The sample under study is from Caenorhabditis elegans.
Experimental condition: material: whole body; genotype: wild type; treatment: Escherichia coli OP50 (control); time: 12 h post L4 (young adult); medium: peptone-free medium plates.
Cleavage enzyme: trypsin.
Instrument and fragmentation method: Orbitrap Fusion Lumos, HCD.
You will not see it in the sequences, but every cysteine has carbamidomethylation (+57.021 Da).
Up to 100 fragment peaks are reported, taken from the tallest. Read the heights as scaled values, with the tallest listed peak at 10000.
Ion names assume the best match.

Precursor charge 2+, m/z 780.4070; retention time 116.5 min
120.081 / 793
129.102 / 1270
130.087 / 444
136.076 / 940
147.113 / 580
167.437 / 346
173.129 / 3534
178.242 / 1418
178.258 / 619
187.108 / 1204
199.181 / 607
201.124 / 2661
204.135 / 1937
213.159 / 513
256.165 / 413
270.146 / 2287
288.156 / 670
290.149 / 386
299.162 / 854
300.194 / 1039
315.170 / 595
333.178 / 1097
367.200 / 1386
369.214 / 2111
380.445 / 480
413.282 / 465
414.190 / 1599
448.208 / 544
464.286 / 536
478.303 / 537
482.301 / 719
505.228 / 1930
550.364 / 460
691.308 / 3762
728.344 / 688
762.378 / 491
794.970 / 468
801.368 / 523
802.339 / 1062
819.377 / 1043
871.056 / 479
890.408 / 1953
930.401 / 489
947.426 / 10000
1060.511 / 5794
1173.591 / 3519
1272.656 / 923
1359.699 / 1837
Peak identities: 147.11 y1; 204.14 y2; 333.18 y3; 448.21 y4; 505.23 y5; 691.31 y6; 819.38 y7; 890.41 y8; 947.43 y9; 1060.51 y10; 1173.59 y11; 1272.66 y12; 1359.70 y13; 201.12 b2; 288.16 b3; 129.10 y1-18; 130.09 y1-17; 187.11 y2-17; 315.17 y3-18; 802.34 y7-17; 930.40 y9-17; 270.15 b3-18; 369.21 b4-18; 482.30 b5-18; 173.13 a2; 213.16 internal VL; 300.19 internal SVL
Top hit: TVSVLLGAQWGDEGK (prob. 0.99)
Modified residues: none; Elemental formula: C69H110N18O23; Mass error: +0.2 ppm; Matched intensity: 79%; Bond coverage: 13 of 14; Protein: Adenylosuccinate synthetase (adss-1, P91134); Protein positions: 30-44